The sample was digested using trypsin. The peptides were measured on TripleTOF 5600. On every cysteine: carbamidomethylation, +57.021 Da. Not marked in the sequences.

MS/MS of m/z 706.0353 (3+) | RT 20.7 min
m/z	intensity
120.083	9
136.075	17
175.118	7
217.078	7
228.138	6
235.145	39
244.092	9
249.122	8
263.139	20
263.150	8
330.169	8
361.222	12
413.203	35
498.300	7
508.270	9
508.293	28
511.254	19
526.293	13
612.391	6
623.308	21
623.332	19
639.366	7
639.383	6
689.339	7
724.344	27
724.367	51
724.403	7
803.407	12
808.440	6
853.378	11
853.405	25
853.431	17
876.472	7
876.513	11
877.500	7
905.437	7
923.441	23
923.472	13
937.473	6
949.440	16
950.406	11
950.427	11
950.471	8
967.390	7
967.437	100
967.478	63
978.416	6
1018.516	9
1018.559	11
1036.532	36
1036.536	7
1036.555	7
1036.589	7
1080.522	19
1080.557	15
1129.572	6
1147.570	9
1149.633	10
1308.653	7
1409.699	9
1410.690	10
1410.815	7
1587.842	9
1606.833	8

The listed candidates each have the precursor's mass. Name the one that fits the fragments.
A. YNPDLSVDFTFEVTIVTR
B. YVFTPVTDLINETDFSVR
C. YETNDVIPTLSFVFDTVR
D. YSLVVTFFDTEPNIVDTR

The answer is B. The b and y ions that match come to 1 for A, 16 for B, 1 for C and 1 for D.

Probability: 90%
Assignments: [(967.437, "y8"), (724.367, "y6"), (235.145, "a2"), (413.203, "internal-PVTD"), (508.293, "y4"), (853.405, "y7"), (923.441, "b8"), (623.308, "y5"), (263.139, "b2"), (1080.522, "y9"), (511.254, "b4"), (136.075, "imm(Y)"), (949.440, "y8-H2O"), (803.407, "y14++"), (361.222, "y3"), (950.427, "y8-NH3"), (1149.633, "b10"), (1410.690, "y12 isotope"), (1409.699, "y12"), (244.092, "internal-NE"), (1018.516, "b9-H2O"), (120.083, "imm(F)"), (249.122, "internal-FT"), (1036.536, "b9"), (905.437, "b8-H2O"), (1308.653, "y11"), (175.118, "y1"), (639.366, "internal-PVTDLI")]